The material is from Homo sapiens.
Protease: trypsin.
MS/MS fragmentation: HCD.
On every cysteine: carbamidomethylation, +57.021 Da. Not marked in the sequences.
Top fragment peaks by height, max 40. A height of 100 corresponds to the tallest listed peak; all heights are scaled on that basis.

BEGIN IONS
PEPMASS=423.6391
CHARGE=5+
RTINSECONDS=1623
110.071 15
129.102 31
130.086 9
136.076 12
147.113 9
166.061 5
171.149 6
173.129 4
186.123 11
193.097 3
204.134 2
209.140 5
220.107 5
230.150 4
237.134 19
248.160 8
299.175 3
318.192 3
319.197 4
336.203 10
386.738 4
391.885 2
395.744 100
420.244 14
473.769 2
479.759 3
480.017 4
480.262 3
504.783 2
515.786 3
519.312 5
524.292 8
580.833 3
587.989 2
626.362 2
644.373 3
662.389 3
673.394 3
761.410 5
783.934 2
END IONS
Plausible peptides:
  VVHVNGYGKITGKNQVTATK (prob. 95%)
Chemical formula: C93H156N28O28; Mass error: -2.5 ppm; Organism: Homo sapiens; Stretches of unproven order: V1-H3, V4-Y7, G8-K9, G12-K13, N14-Q15
Assignments:
147.113,y1+
248.160,y2+
319.197,y3+
420.244,y4+
519.312,y5+
761.410,y7+
473.769,y9++
524.292,y10++
580.833,y11++
673.394,y13++
336.203,b3+
129.102,y1-H2O+
130.086,y1-NH3+
230.150,y2-H2O+
318.192,b3-H2O+
171.149,a2+
110.071,immonium H
136.076,immonium Y